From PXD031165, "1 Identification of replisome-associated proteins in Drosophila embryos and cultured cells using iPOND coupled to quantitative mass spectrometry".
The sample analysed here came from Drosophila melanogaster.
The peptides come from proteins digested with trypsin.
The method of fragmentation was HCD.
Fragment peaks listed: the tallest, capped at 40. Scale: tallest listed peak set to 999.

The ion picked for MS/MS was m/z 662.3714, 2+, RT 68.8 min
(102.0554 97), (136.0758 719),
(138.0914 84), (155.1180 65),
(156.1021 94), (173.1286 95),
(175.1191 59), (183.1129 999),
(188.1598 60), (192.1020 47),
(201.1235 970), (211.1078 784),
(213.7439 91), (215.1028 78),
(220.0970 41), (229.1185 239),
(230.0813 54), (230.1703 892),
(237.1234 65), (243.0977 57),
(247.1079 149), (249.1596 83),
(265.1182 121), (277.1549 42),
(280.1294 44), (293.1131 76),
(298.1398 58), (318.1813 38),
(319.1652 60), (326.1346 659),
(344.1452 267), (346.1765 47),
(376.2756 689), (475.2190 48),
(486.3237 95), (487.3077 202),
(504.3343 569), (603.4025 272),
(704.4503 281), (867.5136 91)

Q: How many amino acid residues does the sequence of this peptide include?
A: Peptide length = 9 residues.

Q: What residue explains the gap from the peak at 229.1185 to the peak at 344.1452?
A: That is a gap of 115.0267, so it matches aspartate (D) (residue mass 115.0269).

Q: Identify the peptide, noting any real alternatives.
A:
1. EVDLYTVQK[+229.1629] (99%)

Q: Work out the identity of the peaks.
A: 201.1235 a2, 230.1703 intact tag, 211.1078 b2-18, 136.0758 imm. Y, 376.2756 y1, 326.1346 b3-18, 504.3343 y2, 704.4503 y4, 603.4025 y3, 344.1452 b3, 229.1185 b2, 487.3077 y2-17, 247.1079 internal-YT-18, 265.1182 internal-YT, 102.0554 a1, 486.3237 y2-18, 867.5136 y5, 249.1596 internal-LY-28, 215.1028 internal-VD, 237.1234 internal-YT-28, 277.1549 internal-LY

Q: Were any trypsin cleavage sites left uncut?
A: There are none.